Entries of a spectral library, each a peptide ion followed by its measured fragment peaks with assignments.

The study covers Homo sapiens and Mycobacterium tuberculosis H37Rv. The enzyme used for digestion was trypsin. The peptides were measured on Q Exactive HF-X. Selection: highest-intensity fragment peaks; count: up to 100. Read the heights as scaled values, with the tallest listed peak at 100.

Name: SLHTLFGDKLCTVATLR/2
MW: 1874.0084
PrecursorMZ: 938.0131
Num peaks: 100
101.088 5
104.053 8
110.071 70 imm. H
111.076 5 imm. H+i
115.087 4
120.081 50 imm. F
129.102 100
130.091 29
136.076 7
138.063 4
147.113 28
159.090 3
165.017 14
166.070 4
167.044 4
173.122 6
175.119 13 y1
185.143 7
187.124 4
195.093 5
211.121 3
213.132 4
215.130 4
221.108 8
226.139 6
227.109 4
239.117 21
242.180 10
244.158 17
249.128 3
253.093 5
257.179 8
258.168 5
260.197 4
275.206 20
276.143 6
284.130 4
290.162 4
320.169 19 b3-H2O
334.183 3
338.182 41 b3
352.203 5
369.258 12
388.291 5
389.262 5
395.204 6
411.233 4 a4
421.219 22 b4-H2O
439.230 33 b4
460.285 5 y4
506.309 5
524.319 6 a5
534.303 23 b5-H2O
535.326 7
552.314 11 b5
595.356 4
630.814 5
631.316 6
636.401 3
660.405 4 y6
671.353 5
681.365 5
699.384 6 b6
763.409 8 y7
769.425 8 y14²⁺
809.452 20
828.949 16 y15-H2O²⁺
837.954 22 y15²⁺
871.430 4 b8
876.497 11 y8
902.403 5
902.907 6
908.521 11
929.006 13 p-H2O²⁺
959.427 4
1004.592 21 y9
1023.949 5
1024.449 7
1039.561 9
1040.564 9
1088.472 6
1088.972 9
1119.621 6 y10
1123.564 5
1124.566 5
1129.990 6
1130.489 14
1139.496 6
1176.641 32 y11
1199.032 4
1204.025 5
1213.021 6
1260.623 3
1261.624 5
1269.569 3
1323.709 38 y12
1404.649 4
1436.793 18 y13
1537.841 15 y14
1551.719 6
Probability: 99%